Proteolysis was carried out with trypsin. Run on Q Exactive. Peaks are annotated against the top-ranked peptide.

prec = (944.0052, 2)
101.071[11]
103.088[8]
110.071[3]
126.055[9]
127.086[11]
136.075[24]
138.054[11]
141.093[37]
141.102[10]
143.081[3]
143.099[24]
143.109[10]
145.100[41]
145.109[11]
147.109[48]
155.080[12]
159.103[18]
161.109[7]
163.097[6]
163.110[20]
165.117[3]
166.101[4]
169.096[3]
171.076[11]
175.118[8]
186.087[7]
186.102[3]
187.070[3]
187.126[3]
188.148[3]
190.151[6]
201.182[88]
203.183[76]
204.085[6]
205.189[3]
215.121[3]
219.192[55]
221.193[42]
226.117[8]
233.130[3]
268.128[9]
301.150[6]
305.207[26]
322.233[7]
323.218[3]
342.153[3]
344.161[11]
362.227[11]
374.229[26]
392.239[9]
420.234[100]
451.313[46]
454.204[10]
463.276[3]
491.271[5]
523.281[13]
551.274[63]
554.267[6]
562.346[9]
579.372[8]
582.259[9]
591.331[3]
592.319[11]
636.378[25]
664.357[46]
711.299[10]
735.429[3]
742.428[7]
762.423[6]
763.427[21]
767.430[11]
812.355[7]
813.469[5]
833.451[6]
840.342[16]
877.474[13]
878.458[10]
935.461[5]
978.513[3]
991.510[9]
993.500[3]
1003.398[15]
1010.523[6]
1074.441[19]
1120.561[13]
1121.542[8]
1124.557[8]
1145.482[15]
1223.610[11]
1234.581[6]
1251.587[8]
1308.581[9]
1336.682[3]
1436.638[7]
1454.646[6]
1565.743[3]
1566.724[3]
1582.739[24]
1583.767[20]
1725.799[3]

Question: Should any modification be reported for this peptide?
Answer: Yes, report an iTRAQ 8-plex tag on the N-terminus and an iTRAQ 8-plex tag on K11.

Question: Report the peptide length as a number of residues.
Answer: 11 residues long.

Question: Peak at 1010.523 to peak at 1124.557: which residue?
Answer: The gap is 114.034, which matches asparagine (N), residue mass 114.043.

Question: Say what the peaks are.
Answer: 451.313 [y1 +K(+304.21)], 579.372 [y2 +Q], 767.430 [y4 +MG], 1010.523 [y6 +NE], 1124.557 [y7 +N], 1223.610 [y8 +V], 420.234 [b1 +(+304.21)-D], 551.274 [b2 +M], 664.357 [b3 +I], 763.427 [b4 +V], 877.474 [b5 +N], 991.510 [b6 +N], 1120.561 [b7 +E], 1251.587 [b8 +M], 562.346 [y2-NH3], 878.458 [y5-H2O], 993.500 [y6-NH3], 554.267 [y7-NH3^2], 1234.581 [b8-NH3], 392.239 [a1], 523.281 [a2], 735.429 [a4], 101.071 [Imm-Q]

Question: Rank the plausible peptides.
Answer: (+304.21)-DMIVNNEMGQK(+304.21) 0.90

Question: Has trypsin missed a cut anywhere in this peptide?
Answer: None were missed.

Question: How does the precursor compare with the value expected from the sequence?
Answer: That is an error of +5.7 ppm, since the calculated m/z is 943.9998.